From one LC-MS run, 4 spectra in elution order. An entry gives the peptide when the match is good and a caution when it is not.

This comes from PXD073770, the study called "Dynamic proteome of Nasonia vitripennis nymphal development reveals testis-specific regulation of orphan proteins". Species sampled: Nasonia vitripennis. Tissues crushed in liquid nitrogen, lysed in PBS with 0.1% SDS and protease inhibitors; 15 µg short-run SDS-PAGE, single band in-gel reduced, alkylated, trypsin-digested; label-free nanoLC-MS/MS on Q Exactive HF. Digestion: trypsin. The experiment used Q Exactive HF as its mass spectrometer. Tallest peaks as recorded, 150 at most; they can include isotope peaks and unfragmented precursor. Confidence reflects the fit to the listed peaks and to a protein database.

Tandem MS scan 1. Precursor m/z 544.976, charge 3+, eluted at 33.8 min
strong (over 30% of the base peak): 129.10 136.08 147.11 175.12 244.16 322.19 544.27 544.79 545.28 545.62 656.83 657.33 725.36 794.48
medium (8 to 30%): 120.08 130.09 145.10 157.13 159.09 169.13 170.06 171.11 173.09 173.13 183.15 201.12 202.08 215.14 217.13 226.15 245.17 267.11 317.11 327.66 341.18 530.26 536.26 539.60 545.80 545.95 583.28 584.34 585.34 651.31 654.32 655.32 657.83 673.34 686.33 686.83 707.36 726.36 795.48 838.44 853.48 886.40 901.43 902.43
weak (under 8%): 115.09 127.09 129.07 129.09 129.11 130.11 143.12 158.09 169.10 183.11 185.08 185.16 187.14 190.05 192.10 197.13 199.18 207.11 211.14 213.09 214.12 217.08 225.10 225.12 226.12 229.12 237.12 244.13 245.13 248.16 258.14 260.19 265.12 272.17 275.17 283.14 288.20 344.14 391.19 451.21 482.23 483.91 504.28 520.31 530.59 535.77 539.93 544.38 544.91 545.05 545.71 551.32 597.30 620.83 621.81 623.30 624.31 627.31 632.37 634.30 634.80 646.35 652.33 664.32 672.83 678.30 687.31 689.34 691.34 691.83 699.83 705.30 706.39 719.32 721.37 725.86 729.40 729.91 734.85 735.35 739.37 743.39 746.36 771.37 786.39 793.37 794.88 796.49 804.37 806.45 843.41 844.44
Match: no reliable match
Part of the spectrum fits: HSVSTAAALPLPDKPK, charge 3, m/z 544.64; its peaks: y1 147.11, b2 225.10, y2 244.16, b6 583.28, y5 584.34, b7 654.32, b8 725.36, y7 794.48, b9 838.44

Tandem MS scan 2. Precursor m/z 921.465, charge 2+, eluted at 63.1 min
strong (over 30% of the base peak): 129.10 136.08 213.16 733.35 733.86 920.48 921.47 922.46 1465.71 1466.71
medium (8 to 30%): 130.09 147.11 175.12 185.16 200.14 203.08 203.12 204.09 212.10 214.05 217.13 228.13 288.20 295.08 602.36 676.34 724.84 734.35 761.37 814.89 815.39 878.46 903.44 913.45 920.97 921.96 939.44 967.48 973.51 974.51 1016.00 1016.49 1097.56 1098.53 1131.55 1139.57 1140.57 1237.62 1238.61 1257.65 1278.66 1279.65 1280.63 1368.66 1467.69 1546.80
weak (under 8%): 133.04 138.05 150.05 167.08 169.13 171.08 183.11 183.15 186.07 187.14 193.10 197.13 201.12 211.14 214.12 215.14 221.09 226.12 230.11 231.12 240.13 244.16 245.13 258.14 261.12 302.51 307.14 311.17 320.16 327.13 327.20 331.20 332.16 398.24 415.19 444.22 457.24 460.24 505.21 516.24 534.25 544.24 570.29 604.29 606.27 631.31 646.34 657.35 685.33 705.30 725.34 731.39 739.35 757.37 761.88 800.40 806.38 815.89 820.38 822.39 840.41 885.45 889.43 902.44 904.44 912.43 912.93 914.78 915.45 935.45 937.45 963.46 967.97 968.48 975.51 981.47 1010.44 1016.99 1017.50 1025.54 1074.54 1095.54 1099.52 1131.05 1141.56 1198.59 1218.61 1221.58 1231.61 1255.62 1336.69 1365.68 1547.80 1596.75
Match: none found

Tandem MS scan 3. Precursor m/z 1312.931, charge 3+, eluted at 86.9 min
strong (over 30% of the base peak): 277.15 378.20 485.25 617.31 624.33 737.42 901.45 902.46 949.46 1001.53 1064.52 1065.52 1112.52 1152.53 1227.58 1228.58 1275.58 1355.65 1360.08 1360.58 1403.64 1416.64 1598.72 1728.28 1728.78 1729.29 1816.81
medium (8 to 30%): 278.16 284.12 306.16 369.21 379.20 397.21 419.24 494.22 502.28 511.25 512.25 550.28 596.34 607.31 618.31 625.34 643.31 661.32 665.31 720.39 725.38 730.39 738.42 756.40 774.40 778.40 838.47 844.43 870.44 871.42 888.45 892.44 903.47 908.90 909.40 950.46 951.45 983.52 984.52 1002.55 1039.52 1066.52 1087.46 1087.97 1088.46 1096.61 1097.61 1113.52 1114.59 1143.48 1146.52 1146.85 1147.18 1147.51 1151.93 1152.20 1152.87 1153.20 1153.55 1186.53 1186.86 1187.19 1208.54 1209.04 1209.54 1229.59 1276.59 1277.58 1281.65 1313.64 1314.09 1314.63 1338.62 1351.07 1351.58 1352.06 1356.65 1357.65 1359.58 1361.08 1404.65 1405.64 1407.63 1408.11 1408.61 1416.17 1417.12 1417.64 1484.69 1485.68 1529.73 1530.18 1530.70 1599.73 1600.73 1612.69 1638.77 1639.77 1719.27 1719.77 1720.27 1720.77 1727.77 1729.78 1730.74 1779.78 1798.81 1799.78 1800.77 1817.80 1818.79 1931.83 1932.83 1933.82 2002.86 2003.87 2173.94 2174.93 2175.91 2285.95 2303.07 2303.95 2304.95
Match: not identified

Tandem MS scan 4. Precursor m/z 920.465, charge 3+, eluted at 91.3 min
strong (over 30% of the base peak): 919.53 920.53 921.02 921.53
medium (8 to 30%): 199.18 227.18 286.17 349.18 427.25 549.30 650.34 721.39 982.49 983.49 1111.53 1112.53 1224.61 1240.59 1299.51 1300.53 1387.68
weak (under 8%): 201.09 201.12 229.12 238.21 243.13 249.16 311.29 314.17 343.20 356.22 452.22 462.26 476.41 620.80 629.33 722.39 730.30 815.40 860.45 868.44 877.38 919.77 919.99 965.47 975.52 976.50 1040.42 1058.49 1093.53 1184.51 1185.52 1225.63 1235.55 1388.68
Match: not identified
Part of the spectrum fits: SVVAGGGC[Carbamidomethyl]VEAALSIYLENFATSLSSR, charge 3, m/z 920.13; its peaks: b3 286.17, y3 349.18, y4 462.26, y5 549.30, y7 721.39, y9 982.49, b12 1058.49, y10 1111.53, y12 1387.68